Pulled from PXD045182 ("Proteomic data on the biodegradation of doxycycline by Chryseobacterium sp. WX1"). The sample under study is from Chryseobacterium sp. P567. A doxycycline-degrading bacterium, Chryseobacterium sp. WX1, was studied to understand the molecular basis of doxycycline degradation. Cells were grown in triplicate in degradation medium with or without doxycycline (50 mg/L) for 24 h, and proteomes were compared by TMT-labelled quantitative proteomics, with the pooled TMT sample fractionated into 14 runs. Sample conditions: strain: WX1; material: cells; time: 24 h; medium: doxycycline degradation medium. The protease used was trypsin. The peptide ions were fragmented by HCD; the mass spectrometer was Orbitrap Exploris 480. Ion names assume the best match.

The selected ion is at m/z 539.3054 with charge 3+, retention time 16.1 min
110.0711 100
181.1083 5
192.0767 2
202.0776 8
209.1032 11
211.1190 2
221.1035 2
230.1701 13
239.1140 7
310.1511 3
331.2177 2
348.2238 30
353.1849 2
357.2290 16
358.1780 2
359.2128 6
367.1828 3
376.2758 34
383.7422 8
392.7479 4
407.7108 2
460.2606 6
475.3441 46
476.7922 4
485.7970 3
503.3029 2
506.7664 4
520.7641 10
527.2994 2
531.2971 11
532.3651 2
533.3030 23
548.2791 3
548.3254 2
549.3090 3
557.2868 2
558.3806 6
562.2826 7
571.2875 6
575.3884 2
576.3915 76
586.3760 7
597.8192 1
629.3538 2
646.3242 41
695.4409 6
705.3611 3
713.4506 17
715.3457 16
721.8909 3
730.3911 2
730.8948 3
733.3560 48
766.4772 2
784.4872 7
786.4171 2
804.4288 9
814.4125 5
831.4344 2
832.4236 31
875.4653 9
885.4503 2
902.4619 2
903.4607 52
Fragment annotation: [(376.2758, "y1 +K[+229.1629]"), (475.3441, "y2 +V"), (576.3915, "y3 +T"), (713.4506, "y4 +H"), (357.2290, "y4^2"), (784.4872, "y5 +A"), (392.7479, "y5^2"), (485.7970, "y7^2 +SV"), (629.3538, "y10^2 +TAN[+0.9840]"), (359.2128, "b1 +[+229.1629]-E"), (460.2606, "b2 +T"), (531.2971, "b3 +A"), (646.3242, "b4 +N[+0.9840]"), (733.3560, "b5 +S"), (832.4236, "b6 +V"), (903.4607, "b7 +A"), (520.7641, "b8^2 +H"), (571.2875, "b9^2 +T"), (558.3806, "y3-18"), (695.4409, "y4-18"), (348.2238, "y4-18^2"), (766.4772, "y5-18"), (383.7422, "y5-18^2"), (476.7922, "y7-18^2"), (715.3457, "b5-18"), (814.4125, "b6-18"), (885.4503, "b7-18"), (562.2826, "b9-18^2"), (331.2177, "a1"), (503.3029, "a3"), (705.3611, "a5"), (804.4288, "a6"), (875.4653, "a7"), (533.3030, "precursor-18^3"), (181.1083, "int(AH-28)"), (209.1032, "int(AH)"), (211.1190, "int(HT-28)"), (221.1035, "int(HT-18)"), (239.1140, "int(HT)"), (310.1511, "int(AHT)"), (110.0711, "imm H"), (230.1701, "whole tag")]
Proposed peptides: {"[+229.1629]-ETAN[+0.9840]SVAHTVK[+229.1629]": 0.99}
Modified residues: a TMT 6/10/11-plex tag on the N-terminus, deamidation on N4 and a TMT 6/10/11-plex tag on K11
Theoretical neutral mass: 1614.8983 Da
Precursor mass error: -2.4 ppm
Matched intensity: 92%
Bond coverage: 10 of 10
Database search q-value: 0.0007
Source protein: YtxH domain-containing protein (EU348_22025, A0A411DTI9)
Protein positions: 76-86
Observed mass: 1614.894 Da
Order not fixed by the main ion series: none